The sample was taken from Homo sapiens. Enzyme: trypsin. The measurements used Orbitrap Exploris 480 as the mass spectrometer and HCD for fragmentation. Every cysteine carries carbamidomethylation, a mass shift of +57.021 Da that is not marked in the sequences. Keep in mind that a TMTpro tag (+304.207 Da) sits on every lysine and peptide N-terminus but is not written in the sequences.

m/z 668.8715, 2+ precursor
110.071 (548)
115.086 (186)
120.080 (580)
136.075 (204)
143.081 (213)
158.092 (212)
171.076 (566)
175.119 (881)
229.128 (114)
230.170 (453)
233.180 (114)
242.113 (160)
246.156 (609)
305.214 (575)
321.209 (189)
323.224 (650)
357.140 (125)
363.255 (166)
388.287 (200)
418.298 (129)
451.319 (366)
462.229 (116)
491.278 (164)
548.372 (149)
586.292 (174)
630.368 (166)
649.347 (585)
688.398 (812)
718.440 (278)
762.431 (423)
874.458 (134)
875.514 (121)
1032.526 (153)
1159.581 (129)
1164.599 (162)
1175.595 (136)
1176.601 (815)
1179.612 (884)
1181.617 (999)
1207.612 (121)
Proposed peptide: SAADLISQ[Deamidated]AR
Certainty: very high
Formula: C50[13C]7H98N14[15N]2O20
Calculated mass: 1335.7319 Da
Precursor mass error: -2.6 ppm
Protein: Dihydropyrimidinase-related protein 3 (DPYSL3, Q14195)
Protein positions: 259-268
Protein's organism: Homo sapiens
Annotated peaks: {"y1": 175.119, "y2": 246.156, "y4": 462.229, "y6": 688.398, "y8": 874.458, "b4": 649.347, "b5": 762.431, "b6": 875.514, "y1-NH3": 158.092, "y2-NH3": 229.128, "cleaved tag": 305.214}